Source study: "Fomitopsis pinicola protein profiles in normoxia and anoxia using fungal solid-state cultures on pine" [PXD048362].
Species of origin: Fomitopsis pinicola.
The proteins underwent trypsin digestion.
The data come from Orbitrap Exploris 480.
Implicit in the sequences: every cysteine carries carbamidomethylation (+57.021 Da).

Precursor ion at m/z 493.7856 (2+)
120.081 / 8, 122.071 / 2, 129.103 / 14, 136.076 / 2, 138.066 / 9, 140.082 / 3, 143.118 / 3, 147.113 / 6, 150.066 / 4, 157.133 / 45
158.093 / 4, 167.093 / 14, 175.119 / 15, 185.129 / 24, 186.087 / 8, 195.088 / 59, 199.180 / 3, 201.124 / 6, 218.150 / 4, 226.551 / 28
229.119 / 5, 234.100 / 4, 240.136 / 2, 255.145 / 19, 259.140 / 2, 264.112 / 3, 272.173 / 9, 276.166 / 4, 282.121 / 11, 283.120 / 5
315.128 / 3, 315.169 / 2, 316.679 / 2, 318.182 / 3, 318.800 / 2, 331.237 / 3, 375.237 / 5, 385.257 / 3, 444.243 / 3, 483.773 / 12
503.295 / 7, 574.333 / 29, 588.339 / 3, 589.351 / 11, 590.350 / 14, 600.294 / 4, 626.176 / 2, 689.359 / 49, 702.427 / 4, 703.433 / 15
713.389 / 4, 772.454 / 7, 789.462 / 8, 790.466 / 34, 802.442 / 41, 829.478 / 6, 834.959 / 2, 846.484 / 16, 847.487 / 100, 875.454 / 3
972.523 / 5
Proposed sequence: ALIDAQVTR - near certain, 99%
Mods: none
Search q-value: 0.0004
Measured neutral mass: 985.557 Da
Fragment ions: {"y1": 175.119, "y2": 276.166, "y3": 375.237, "y4": 503.295, "y5": 574.333, "y6": 689.359, "y7": 802.442, "b2": 185.129, "y1-NH3": 158.093, "y2-NH3": 259.140, "a2": 157.133, "internal DAQ": 315.128}
Another precursor seems to contribute: HGSLGFLPR (2+), giving b2 195.088, y2 272.173, b3 282.121, y3 385.257, y5 589.351, y6 702.427, y7 789.462, y8 846.484